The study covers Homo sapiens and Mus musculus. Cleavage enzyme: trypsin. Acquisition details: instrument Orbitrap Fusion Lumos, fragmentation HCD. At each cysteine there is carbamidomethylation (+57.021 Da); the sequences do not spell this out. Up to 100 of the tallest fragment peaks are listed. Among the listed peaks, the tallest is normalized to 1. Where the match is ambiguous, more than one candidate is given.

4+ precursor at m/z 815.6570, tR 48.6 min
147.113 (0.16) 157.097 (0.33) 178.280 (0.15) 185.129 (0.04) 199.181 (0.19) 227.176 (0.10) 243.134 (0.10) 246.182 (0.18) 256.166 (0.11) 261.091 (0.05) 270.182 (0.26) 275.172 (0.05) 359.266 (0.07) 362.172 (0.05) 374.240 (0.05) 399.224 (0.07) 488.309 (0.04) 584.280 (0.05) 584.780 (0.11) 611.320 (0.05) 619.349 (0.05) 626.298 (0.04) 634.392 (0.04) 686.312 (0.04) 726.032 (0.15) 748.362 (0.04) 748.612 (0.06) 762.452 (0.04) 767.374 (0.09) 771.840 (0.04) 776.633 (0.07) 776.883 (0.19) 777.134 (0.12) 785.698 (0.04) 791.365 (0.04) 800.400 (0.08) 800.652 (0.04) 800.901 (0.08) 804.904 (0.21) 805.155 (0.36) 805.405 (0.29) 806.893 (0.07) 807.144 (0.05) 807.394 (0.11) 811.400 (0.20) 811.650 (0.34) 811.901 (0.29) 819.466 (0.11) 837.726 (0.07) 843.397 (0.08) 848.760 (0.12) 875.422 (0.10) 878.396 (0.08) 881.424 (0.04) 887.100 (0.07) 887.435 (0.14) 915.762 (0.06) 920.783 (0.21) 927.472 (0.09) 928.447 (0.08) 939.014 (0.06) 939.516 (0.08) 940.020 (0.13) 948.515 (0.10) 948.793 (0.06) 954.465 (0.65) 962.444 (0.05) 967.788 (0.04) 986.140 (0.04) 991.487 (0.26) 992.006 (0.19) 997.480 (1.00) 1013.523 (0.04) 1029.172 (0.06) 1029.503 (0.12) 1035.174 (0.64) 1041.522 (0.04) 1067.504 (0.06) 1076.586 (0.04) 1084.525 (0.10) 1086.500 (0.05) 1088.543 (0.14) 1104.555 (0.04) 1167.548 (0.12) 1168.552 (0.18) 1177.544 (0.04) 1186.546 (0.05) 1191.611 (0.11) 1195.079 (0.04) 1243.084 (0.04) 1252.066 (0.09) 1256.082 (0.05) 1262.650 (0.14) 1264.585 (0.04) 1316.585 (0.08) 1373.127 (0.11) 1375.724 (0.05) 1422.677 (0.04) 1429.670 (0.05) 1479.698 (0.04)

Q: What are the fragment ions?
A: 147.113 (y1 +K); 246.182 (y2 +V); 359.266 (y3 +I); 488.309 (y4 +E); 619.349 (y5 +M); 819.466 (y7 +SL); 948.515 (y8 +E); 927.472 (y16^2+); 1088.543 (y19^2+ +GHQ); 726.032 (y19^3+); 848.760 (y22^3+ +RPD); 887.100 (y23^3+ +D); 920.783 (y24^3+ +T); 954.465 (y25^3+ +T); 997.480 (y26^3+ +E); 748.362 (y26^4+); 1035.174 (y27^3+ +L); 776.633 (y27^4+); 157.097 (b1 +[Carbamyl]-L); 270.182 (b2 +L); 399.224 (b3 +E); 1084.525 (b9); 1264.585 (b22^2+); 843.397 (b22^3+); 967.788 (b25^3+ +LME); 1422.677 (y25-NH3^2+); 1067.504 (b9-NH3); 1256.082 (b22-NH3^2+); 811.400 (prec-NH3^4+); 243.134 (internal LE); 261.091 (internal ME); 748.612 (y26^4+ iso1); 776.883 (y27^4+ iso1); 777.134 (y27^4+ iso2); 811.650 (prec-NH3^4+ iso1); 811.901 (prec-NH3^4+ iso2); 887.435 (y23^3+ iso1)

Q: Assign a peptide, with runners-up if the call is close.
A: [Carbamyl]-LLETTDRPDGHQNNLRSSAYESLMEIVK
Conf.: 85%